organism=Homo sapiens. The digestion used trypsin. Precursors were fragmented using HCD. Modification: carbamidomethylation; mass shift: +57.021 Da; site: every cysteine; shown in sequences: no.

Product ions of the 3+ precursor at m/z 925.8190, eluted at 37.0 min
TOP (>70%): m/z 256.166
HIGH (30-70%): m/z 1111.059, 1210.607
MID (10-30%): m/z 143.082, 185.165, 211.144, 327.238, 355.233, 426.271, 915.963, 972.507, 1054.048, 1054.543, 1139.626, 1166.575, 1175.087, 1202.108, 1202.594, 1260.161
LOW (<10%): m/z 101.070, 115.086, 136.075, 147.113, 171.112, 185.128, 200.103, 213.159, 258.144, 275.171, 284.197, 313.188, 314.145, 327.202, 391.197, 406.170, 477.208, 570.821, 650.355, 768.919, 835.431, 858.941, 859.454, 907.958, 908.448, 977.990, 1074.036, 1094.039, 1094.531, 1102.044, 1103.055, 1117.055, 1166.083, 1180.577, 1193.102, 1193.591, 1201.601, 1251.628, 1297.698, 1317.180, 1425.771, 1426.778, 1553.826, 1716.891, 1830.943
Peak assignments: imm(Q) 101.070; a2 115.086; imm(Y) 136.075; b2 143.082; y1 147.113; int VA 171.112; int AL 185.128; int LV-CO 185.165; int AQ 200.103; int LV 213.159; b3 256.166; y2-NH3 258.144; y2 275.171; int ALV 284.197; int AQN 314.145; a4 327.238; b4 355.233; int NYI 391.197; int QNY 406.170; b5 426.271; int AQNY 477.208; y5 650.355; y14++ 858.941; y15++ 915.963; y16++ 972.507; y17++ 1054.048; b19-NH3++ 1054.543; y18-H2O++ 1102.044; y18++ 1111.059; y9 1139.626; y19-H2O++ 1166.083; y19-NH3++ 1166.575; y19++ 1175.087; y20-H2O++ 1201.601; y20-NH3++ 1202.108; y20++ 1210.607; y21-NH3++ 1251.628; y21++ 1260.161; y11 1297.698; y12 1425.771; y12 13C 1426.778; y13 1553.826; y14 1716.891; y15 1830.943
Possible peptides:
1. AALVAQNYINYQQGTPHRVFEVQK isolated at M+1 | highly likely, 90%
Modifications: none | Backbone bonds with an ion: 16 of 23 | Organism: Homo sapiens